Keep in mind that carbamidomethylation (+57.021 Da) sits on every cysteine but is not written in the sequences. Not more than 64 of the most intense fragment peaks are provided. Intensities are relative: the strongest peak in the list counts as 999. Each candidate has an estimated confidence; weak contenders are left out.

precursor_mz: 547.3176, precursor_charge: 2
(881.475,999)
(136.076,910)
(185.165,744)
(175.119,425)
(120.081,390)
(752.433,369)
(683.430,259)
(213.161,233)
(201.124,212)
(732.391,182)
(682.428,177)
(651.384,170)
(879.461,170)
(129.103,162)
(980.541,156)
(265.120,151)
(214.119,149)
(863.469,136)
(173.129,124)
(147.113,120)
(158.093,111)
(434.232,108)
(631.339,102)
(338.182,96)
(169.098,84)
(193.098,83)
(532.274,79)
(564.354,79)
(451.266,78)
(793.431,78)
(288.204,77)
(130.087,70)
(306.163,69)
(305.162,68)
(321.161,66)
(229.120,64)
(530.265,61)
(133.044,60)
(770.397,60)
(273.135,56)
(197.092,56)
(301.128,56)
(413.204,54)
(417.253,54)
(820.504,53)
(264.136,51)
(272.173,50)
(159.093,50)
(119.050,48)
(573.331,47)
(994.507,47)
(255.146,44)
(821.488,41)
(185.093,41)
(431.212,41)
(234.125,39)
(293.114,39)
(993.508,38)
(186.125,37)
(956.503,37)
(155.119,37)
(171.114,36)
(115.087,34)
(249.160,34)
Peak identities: 175.119 (y1+ +R) | 338.182 (y2+ +Y) | 451.266 (y3+ +I) | 564.354 (y4+ +L) | 651.384 (y5+ +S) | 752.433 (y6+ +T) | 881.475 (y7+ +E) | 980.541 (y8+ +V) | 213.161 (b2+ +LV) | 158.093 (y1-NH3+) | 321.161 (y2-NH3+) | 863.469 (y7-H2O+) | 185.165 (a2+) | 173.129 (SL-CO internal) | 201.124 (SL internal) | 229.120 (VE internal) | 431.212 (ETSL internal) | 136.076 (imm Y)
Possible identities: {"LVETSLIYR": "very high"}
Theoretical neutral mass: 1092.6179 Da; Matched intensity: 57%; Bond coverage: 8 of 8; Protein match: Dymeclin (A0A8R1WLK8); Protein's organism: Bombyx mori

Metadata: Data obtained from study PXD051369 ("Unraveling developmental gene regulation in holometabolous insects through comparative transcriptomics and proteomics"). Material from Bombyx mori was analysed. Experimental condition: material: whole animal; time: pupa, day 3 post-pupation; stage: pupa. Digestion enzyme: trypsin. MS/MS on Orbitrap Exploris 480, fragmentation by HCD.